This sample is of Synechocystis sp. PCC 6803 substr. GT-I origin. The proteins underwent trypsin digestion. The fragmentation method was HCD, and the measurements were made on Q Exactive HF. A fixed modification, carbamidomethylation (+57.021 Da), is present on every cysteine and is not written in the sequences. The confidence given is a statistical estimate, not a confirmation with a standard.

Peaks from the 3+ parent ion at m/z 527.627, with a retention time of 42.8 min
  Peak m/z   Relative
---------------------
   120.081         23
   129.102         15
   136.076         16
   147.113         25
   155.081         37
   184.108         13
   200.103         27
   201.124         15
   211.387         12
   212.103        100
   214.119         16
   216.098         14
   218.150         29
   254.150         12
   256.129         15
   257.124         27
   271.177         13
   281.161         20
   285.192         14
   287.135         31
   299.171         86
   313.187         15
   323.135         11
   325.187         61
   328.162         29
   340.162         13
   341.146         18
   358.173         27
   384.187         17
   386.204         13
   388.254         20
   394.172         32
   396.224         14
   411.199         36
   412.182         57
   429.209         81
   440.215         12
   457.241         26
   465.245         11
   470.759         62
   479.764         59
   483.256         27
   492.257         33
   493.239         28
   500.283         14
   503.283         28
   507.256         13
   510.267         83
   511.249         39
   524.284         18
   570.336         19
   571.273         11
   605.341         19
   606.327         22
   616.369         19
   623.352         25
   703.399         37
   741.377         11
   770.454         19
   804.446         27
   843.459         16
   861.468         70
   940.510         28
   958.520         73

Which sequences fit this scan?
QAVPNLPGTSIDAVAK - 0.99

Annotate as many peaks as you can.
y_1+ 147.113 | y_2+ 218.150 | y_4+ 388.254 | y_5+ 503.283 | y_6+ 616.369 | y_7+ 703.399 | y_8+ 804.446 | y_9+ 861.468 | y_10+ 958.520 | y_10++ 479.764 | b_2+ 200.103 | b_3+ 299.171 | b_4+ 396.224 | b_5+ 510.267 | b_6+ 623.352 | y_1-H2O+ 129.102 | y_2-NH3+ 201.124 | y_9-H2O+ 843.459 | y_10-H2O+ 940.510 | y_10-H2O++ 470.759 | b_3-H2O+ 281.161 | b_5-H2O+ 492.257 | b_5-NH3+ 493.239 | b_6-H2O+ 605.341 | b_6-NH3+ 606.327 | a_3+ 271.177 | internal-PG 155.081 | internal-PN-CO 184.108 | internal-PN 212.103 | internal-PGT 256.129 | internal-PNL 325.187 | internal-PGTSID 571.273

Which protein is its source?
Transketolase (tktA, P73282), residues 529 to 544.

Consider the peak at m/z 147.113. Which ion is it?
The annotation at m/z 147.113 is y_1+, which stands for the last residue (K), charge 1+.

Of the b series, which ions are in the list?
b2, b3, b4, b5 and b6.